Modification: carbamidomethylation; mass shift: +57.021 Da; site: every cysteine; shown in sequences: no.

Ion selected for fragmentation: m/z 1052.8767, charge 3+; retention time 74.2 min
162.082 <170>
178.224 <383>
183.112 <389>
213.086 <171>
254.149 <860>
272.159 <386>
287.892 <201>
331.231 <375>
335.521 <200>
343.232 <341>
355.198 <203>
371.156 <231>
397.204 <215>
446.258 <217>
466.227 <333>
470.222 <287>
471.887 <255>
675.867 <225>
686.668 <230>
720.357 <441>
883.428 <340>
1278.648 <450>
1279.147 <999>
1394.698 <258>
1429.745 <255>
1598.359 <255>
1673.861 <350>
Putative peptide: ISAVTEPGELSVHYPFPTMDLVVLDDALK - tentative, 60%; alternatively anything else - tentative, 40%
Ion assignments: 183.112: b2-H2O, 254.149: b3-H2O, 272.159: b3, 331.231: y3, 397.204: int(PGEL), 446.258: y4, 1278.648: y23++, 1279.147: y23++ isotope, 1429.745: y13, 1673.861: y15

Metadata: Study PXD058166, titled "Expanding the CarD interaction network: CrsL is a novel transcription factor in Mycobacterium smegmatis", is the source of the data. Sample organism: Mycolicibacterium smegmatis. Sample details: material: cells; genotype: wild type (untagged); time: stationary phase (24 h); medium: Middlebrook 7H9 with 0.2% glycerol and 0.05% Tween 80; extract: anti-FLAG immunoprecipitation eluate. Proteolysis was carried out with trypsin. Run on Orbitrap Fusion Lumos, fragmented with HCD.